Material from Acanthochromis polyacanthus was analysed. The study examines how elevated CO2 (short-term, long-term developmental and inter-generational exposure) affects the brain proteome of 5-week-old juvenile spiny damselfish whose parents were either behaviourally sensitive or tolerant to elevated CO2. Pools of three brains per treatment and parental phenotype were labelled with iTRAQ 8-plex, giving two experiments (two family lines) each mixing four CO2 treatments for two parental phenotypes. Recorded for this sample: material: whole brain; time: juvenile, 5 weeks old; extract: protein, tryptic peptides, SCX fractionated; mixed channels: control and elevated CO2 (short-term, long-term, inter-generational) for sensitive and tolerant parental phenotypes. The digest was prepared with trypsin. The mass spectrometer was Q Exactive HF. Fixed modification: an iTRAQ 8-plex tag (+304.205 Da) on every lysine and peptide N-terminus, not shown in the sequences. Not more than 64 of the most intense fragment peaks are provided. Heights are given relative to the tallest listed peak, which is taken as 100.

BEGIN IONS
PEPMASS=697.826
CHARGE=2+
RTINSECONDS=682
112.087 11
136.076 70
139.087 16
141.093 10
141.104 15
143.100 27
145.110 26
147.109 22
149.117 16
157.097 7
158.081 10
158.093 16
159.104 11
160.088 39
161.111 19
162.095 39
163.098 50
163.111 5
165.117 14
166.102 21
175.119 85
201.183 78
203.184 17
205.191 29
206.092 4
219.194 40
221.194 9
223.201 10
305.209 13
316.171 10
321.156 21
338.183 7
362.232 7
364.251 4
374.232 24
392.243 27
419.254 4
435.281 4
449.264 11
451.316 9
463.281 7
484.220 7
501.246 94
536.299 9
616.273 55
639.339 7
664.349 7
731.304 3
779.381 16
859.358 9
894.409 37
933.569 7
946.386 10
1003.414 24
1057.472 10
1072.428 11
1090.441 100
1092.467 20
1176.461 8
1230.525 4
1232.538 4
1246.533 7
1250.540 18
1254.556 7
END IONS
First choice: SGSGADDYYR (confidence 0.99)
Chemical formula: C52[13C]7H87N16[15N]O22 | Calculated mass: 1393.6417 Da | Share of listed intensity explained: 40% | Source protein: Nuclear receptor coactivator 5 (A0A3Q1EL32) | Protein positions: 195-204 | Organism: Acanthochromis polyacanthus | Residues whose order the peaks leave open: G4-A5
What each peak is: 501.246: y3; 175.119: y1; 136.076: imm(Y); 616.273: y4; 894.409: b7; 392.243: b1; 1003.414: y9; 321.156: y2-NH3; 158.093: y1-NH3; 779.381: b6; 112.087: imm(R-NH3); 449.264: b2; 1057.472: b8; 946.386: y8; 859.358: y7; 536.299: b3; 338.183: y2; 484.220: y3-NH3; 664.349: b5; 364.251: a1; 731.304: y5